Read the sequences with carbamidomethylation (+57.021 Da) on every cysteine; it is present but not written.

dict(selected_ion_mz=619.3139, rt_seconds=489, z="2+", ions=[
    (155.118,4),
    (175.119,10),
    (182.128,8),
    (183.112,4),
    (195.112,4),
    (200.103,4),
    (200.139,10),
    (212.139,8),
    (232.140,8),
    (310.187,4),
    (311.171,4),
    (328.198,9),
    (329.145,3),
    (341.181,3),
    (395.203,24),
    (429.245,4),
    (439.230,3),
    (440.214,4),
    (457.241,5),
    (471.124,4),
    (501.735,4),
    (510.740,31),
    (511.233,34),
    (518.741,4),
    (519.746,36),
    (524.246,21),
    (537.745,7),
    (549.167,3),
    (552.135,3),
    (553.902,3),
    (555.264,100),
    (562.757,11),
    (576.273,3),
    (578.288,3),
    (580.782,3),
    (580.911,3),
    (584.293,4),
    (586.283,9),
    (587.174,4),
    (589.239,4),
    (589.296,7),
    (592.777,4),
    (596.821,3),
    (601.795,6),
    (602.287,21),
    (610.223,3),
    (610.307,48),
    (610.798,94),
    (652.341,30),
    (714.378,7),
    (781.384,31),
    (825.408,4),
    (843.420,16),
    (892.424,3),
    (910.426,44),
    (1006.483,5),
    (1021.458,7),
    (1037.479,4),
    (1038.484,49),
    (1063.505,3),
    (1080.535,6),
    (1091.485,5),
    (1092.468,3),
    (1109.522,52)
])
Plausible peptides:
- KAQEEKEYGR	very strong, 99%
PTMs: none
Cleavages seen: 9 of 9
From protein: STEEP1 domain-containing protein (TGME49_269410, S8EY60)
Taxon: Toxoplasma gondii
Neutral mass: 1236.613 Da
Order not shown by the fragments: none
Marked peaks:
175.119 → y1+
182.128 → b2-H2O+
183.112 → b2-NH3+
200.103 → internal-AQ
200.139 → b2+
232.140 → y2+
310.187 → b3-H2O+
311.171 → b3-NH3+
328.198 → b3+
329.145 → internal-AQE
395.203 → y3+
429.245 → a4+
439.230 → b4-H2O+
440.214 → b4-NH3+
457.241 → b4+
510.740 → y8-H2O++
511.233 → y8-NH3++
519.746 → y8++
524.246 → y4+
555.264 → y9++
586.283 → b5+
610.307 → precursor-H2O++
610.798 → precursor-NH3++
652.341 → y5+
714.378 → b6+
781.384 → y6+
825.408 → b7-H2O+
843.420 → b7+
892.424 → y7-H2O+
910.426 → y7+
1006.483 → b8+
1021.458 → y8-NH3+
1038.484 → y8+
1063.505 → b9+
1109.522 → y9+

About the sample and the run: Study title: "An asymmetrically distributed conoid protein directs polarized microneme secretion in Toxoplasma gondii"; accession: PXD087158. Sample species: Toxoplasma gondii ME49. Recorded for this sample: extract: streptavidin enrichment of biotinylated proteins, in-gel tryptic digest. Enzymatic digestion was performed using trypsin.